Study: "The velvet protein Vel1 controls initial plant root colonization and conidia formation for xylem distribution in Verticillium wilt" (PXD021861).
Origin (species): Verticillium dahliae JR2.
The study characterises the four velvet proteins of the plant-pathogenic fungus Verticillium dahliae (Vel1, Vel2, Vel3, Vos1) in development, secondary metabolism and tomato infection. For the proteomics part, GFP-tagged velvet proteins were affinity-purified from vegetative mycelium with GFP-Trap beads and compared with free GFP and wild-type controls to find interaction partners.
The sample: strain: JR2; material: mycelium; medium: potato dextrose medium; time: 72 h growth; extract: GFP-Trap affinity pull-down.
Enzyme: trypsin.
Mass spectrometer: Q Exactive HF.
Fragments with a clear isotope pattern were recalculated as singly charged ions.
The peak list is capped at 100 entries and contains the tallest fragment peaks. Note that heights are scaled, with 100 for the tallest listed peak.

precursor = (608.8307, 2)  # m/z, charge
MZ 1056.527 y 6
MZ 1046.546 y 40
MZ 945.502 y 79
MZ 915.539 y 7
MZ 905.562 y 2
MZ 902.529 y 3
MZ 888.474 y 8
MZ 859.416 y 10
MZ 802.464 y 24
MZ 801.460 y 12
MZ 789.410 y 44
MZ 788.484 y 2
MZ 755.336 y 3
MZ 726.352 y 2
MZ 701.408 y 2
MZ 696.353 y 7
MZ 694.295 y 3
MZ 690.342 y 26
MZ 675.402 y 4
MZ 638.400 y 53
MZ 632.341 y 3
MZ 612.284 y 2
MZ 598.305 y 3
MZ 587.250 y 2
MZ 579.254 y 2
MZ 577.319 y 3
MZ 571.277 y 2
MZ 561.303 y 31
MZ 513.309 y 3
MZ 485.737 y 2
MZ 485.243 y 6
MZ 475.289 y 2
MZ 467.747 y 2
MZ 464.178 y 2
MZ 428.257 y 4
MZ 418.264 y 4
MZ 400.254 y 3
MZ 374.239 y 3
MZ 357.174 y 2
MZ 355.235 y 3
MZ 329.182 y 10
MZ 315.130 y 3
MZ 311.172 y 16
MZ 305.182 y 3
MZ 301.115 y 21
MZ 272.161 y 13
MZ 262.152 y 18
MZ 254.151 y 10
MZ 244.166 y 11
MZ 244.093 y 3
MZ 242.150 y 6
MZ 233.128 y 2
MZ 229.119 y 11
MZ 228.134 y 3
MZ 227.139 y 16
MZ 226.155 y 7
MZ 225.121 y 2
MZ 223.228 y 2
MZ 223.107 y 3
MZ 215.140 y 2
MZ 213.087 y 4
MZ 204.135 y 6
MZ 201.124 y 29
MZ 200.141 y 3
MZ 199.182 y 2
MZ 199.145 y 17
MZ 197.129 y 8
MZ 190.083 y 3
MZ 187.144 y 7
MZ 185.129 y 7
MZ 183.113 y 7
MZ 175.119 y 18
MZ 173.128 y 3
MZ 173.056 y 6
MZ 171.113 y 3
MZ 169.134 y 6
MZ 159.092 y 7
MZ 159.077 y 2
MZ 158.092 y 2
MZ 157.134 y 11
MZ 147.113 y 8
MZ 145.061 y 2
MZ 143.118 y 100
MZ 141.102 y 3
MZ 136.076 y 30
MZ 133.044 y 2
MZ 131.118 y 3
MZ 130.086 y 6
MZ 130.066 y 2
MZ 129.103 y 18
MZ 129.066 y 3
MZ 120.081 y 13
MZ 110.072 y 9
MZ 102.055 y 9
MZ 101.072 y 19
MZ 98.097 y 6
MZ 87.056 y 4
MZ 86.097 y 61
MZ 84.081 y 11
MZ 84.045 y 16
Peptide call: (cam)-LTGVVEGLESR
Match confidence: 0.80
Ion assignments: 143.118 -> a1+ | 945.502 -> y9+ | 86.097 -> imm. L/I | 789.410 -> y7+ | 1046.546 -> y10+ | 561.303 -> y5+ | 201.124 -> int(VE-CO) | 690.342 -> y6+ | 262.152 -> y2+ | 175.119 -> y1+ | 199.145 -> int(VV) | 84.045 -> imm. E-H2O | 311.172 -> b3-H2O+ | 272.161 -> b2+ | 229.119 -> int(VE) | 244.166 -> a2+ | 329.182 -> b3+ | 254.151 -> b2-H2O+ | 102.055 -> imm. E | 888.474 -> y8+ | 428.257 -> b4+ | 171.113 -> b1+ | 400.254 -> a4+ | 159.077 -> int(TG) | 158.092 -> y1-NH3+